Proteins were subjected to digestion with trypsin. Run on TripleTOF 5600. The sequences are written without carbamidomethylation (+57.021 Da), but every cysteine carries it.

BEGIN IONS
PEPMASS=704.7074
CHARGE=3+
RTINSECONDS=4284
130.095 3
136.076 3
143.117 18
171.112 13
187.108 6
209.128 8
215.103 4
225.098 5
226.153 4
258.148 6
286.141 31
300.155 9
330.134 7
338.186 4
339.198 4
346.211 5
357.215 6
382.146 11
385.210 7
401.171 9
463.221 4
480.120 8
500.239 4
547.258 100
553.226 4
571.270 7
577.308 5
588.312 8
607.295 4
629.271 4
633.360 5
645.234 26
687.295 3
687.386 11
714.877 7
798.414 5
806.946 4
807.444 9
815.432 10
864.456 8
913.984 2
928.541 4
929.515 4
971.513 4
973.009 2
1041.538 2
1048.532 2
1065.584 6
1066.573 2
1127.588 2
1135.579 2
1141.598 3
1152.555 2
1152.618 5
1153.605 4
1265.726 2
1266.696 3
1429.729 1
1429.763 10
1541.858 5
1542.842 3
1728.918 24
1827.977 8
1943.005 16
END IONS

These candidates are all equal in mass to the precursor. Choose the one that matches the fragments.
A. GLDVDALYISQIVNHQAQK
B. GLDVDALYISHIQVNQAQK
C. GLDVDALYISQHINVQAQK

Option B, GLDVDALYISHIQVNQAQK. How many b and y ions does each candidate match? 15 for A, 18 for B and 16 for C.

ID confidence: 99%
Fragment matches:
136.076  immonium Y
143.117  a(2)
171.112  b(2)
258.148  a(3)
286.141  b(3)
300.155  int(DAL)
330.134  int(DVD)
338.186  int(ISH)
346.211  y(3)
357.215  a(4)
385.210  b(4)
401.171  int(DVDA)
463.221  int(DALY)
500.239  b(5)
571.270  b(6)
588.312  y(5)
633.360  y(11)++
687.386  y(6)
714.877  y(12)++
798.414  y(7)-NH3
806.946  y(14)++
815.432  y(7)
864.456  y(15)++
913.984  y(16)++
971.513  y(17)++
1065.584  y(9)
1135.579  y(10)-NH3
1152.618  y(10)
1541.858  y(13)